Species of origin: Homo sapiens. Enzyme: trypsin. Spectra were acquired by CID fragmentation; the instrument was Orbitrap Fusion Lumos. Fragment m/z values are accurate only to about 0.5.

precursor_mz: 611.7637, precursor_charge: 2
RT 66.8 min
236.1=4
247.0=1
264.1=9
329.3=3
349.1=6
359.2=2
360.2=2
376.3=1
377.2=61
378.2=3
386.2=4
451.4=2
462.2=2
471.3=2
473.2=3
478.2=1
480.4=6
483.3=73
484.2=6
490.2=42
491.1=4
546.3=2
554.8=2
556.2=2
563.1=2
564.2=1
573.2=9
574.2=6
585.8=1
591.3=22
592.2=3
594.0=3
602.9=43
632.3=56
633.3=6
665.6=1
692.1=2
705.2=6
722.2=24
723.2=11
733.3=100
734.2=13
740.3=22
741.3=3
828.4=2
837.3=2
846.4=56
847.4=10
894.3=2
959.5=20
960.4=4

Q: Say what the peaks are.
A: 236.1 (a2); 247.0 (b2-NH3); 264.1 (b2); 329.3 (y3); 349.1 (a3); 359.2 (b3-H2O); 360.2 (b3-NH3); 377.2 (b3); 378.2 (b3 13C); 386.2 (y4); 462.2 (a4); 473.2 (b4-NH3); 480.4 (y9^2); 483.3 (y5); 484.2 (y5 13C); 490.2 (b4); 491.1 (b4 13C); 554.8 (y10^2); 573.2 (b5-H2O); 591.3 (b5); 592.2 (b5 13C); 602.9 (precursor-H2O^2); 632.3 (y6); 633.3 (y6 13C); 722.2 (b6-H2O); 733.3 (y7); 734.2 (y7 13C); 740.3 (b6); 741.3 (b6 13C); 837.3 (b7); 846.4 (y8); 847.4 (y8 13C); 894.3 (b8); 959.5 (y9); 960.4 (y9 13C)

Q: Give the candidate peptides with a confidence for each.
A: NC[Methylthio]LLTC[Methylthio]PGPGR
Probability correct: 99%
Runners-up: none found

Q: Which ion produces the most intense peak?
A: That's y7 at m/z 733.3, in other words the last 7 residues (TCPGPGR), charge 1+.

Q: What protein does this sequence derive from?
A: ALK tyrosine kinase receptor (ALK, Q9UM73), residues 1254 to 1264.

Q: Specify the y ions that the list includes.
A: y3, y4, y5, y6, y7, y8, y9 and y10.

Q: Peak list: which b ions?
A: b2, b3, b4, b5, b6, b7 and b8.